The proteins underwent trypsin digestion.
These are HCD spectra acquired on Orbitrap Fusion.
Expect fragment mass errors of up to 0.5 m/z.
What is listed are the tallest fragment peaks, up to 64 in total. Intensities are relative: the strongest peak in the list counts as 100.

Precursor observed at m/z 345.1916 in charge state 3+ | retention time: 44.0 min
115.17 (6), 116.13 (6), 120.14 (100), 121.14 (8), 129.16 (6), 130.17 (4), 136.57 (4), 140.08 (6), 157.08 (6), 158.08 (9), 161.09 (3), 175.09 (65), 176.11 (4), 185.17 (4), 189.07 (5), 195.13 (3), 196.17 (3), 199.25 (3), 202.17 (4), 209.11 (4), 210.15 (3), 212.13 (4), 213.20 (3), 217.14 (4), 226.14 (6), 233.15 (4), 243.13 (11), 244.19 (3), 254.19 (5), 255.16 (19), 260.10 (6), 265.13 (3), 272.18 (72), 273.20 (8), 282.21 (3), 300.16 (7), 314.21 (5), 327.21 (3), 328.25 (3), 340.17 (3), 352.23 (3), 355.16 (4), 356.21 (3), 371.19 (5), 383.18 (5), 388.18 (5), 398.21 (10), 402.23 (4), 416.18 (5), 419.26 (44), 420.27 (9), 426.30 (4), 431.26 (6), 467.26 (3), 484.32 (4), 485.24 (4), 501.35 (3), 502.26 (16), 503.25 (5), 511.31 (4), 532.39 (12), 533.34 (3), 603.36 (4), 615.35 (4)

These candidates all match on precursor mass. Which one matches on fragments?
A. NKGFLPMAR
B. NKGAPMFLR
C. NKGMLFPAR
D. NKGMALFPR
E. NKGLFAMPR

Candidate D: NKGMALFPR. b and y ions with a match: 4 for A, 4 for B, 6 for C, 12 for D and 6 for E.

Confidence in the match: very high, 99%
Fragment annotation:
  120.14 F immonium
  158.08 y1-NH3
  175.09 y1
  243.13 b2
  255.16 y2-NH3
  272.18 y2
  282.21 b3-H2O
  300.16 b3
  419.26 y3
  420.27 y3 isotope
  431.26 b4
  502.26 b5
  503.25 b5 isotope
  532.39 y4
  533.34 y4 isotope
  603.36 y5
  615.35 b6